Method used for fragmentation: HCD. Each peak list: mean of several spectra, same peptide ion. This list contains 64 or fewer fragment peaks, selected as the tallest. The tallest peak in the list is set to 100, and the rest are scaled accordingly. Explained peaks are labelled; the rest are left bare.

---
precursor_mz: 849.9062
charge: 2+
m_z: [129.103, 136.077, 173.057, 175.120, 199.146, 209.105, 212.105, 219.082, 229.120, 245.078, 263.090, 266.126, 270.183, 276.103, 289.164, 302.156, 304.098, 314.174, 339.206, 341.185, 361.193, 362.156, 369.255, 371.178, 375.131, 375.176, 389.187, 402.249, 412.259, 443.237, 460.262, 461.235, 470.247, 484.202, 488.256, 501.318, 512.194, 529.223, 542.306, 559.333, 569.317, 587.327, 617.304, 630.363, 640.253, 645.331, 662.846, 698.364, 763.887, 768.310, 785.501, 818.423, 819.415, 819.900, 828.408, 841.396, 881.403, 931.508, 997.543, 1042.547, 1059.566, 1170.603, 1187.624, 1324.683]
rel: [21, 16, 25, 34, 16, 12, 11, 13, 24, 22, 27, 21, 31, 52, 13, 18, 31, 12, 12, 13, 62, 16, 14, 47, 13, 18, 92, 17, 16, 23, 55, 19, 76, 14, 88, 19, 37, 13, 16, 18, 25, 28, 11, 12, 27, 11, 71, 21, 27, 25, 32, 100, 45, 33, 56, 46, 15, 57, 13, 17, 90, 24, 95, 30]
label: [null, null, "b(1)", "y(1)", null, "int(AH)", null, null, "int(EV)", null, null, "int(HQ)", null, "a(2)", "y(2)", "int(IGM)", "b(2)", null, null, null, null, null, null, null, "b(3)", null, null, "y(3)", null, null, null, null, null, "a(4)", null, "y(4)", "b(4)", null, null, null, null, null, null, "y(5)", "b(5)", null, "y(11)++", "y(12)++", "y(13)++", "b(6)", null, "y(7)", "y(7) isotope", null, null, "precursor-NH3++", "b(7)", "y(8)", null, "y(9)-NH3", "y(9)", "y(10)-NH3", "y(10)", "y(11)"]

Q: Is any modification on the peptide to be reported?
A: Yes - carbamylation on the N-terminus.

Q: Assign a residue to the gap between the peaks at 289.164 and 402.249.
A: The residue mass of leucine or isoleucine (L/I) is 113.084, which matches the gap of 113.085.

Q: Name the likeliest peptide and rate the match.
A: [Carbamyl]-EMAHQQIGMEVLNR
Reliability: 99%
Alternative assignments: n/a